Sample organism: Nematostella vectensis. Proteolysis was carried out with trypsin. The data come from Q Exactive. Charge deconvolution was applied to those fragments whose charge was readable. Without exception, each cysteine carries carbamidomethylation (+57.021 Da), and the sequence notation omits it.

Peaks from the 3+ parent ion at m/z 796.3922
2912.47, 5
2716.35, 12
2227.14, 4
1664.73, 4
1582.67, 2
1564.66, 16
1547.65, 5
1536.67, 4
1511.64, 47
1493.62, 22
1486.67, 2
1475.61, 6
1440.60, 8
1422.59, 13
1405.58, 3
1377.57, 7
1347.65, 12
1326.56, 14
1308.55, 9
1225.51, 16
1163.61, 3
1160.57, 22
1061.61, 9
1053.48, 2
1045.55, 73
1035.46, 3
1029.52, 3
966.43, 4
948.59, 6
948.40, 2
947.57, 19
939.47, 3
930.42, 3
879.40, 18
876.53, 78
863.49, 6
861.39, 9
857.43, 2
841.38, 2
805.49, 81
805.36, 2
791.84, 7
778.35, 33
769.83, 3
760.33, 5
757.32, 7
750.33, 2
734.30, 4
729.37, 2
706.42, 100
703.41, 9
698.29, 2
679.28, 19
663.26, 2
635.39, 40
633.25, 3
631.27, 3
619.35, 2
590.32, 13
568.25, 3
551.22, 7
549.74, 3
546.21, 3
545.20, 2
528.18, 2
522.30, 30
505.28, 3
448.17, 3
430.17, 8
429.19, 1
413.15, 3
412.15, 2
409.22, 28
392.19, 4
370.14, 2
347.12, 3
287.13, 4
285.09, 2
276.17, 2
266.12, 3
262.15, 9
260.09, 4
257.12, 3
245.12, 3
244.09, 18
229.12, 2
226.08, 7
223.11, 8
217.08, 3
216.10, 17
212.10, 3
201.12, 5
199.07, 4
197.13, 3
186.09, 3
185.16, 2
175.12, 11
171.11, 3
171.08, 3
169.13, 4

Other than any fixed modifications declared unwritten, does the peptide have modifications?
None to report.

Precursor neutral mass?
2386.155 Da, calculated as (m/z − 1.00728) × 3.

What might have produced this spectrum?
SYYHQVTSSGDTNAAVALLFSR
Assignment confidence: very strong

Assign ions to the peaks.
{"internal AV": 171.11, "y1": 175.12, "internal NA": 186.09, "internal DT-H2O": 199.07, "internal VT": 201.12, "internal TN": 216.10, "internal DT": 217.08, "a2": 223.11, "y2-NH3": 245.12, "internal NAA": 257.12, "internal SGD": 260.09, "y2": 262.15, "internal HQ": 266.12, "internal TNA": 287.13, "internal SSGD": 347.12, "y3-NH3": 392.19, "y3": 409.22, "internal YHQ": 429.19, "y4-NH3": 505.28, "y4": 522.30, "b4": 551.22, "y5": 635.39, "b5": 679.28, "y6": 706.42, "b6": 778.35, "b15²⁺": 791.84, "y7": 805.49, "b16²⁺": 841.38, "b7-H2O": 861.39, "y8": 876.53, "b7": 879.40, "y9": 947.57, "b8": 966.43, "b9-H2O": 1035.46, "y10": 1061.61, "b11": 1225.51, "b12-H2O": 1308.55, "b12": 1326.56, "b13-H2O": 1422.59, "b13": 1440.60, "b14-H2O": 1493.62, "b14": 1511.64, "b15-H2O": 1564.66, "b15": 1582.67, "b16-NH3": 1664.73}

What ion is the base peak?
Identity of m/z 706.42: y6 - the last 6 residues (ALLFSR), charge 1+.

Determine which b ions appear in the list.
b4, b5, b6, b7, b8, b11, b12, b13, b14, b15 and b16.